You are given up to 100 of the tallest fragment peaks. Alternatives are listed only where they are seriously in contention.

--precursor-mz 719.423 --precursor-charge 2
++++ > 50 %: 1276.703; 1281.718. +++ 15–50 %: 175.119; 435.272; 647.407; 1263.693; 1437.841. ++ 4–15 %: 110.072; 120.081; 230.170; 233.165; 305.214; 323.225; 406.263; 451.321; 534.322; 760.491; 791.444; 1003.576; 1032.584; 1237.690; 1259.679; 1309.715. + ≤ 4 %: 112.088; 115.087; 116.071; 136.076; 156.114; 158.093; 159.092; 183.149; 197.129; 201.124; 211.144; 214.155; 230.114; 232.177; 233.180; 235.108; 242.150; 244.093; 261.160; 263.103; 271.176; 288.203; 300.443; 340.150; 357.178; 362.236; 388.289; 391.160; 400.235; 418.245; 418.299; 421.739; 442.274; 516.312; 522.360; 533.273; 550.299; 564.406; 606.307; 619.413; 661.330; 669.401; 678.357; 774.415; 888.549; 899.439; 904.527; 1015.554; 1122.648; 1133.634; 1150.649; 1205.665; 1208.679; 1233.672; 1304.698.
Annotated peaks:
* 175.119 = y1 +R
* 288.203 = y2 +L
* 435.272 = y3 +F
* 550.299 = y4 +D
* 678.357 = y5 +Q
* 791.444 = y6 +I
* 904.527 = y7 +I
* 1032.584 = y8 +Q
* 406.263 = b1 +[+304.2071]-T
* 534.322 = b2 +Q
* 647.407 = b3 +I
* 760.491 = b4 +I
* 888.549 = b5 +Q
* 1003.576 = b6 +D
* 1150.649 = b7 +F
* 158.093 = y1-NH3
* 271.176 = y2-NH3
* 418.245 = y3-NH3
* 533.273 = y4-NH3
* 661.330 = y5-NH3
* 774.415 = y6-NH3
* 1015.554 = y8-NH3
* 516.312 = b2-H2O
* 619.413 = a3
* 1122.648 = a7
* 1437.841 = p
* 357.178 = int(IQD)
* 391.160 = int(QDF)
* 112.088 = imm(R-NH3)
* 120.081 = imm(F)
* 305.214 = whole tag
Matches:
* [+304.2071]-TQIIQDFLR (0.99)
Chemical formula: C59[13C]7H109N15[15N]2O18
Bond coverage: 8 of 8
Taxon: Homo sapiens
Measured neutral mass: 1436.831 Da

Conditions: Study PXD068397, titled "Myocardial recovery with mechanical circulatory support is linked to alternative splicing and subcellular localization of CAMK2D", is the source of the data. Sample species: Homo sapiens. The peptides result from digestion with trypsin. Instrument: Q Exactive HF-X. Note that fragments of known charge are reported as if singly charged.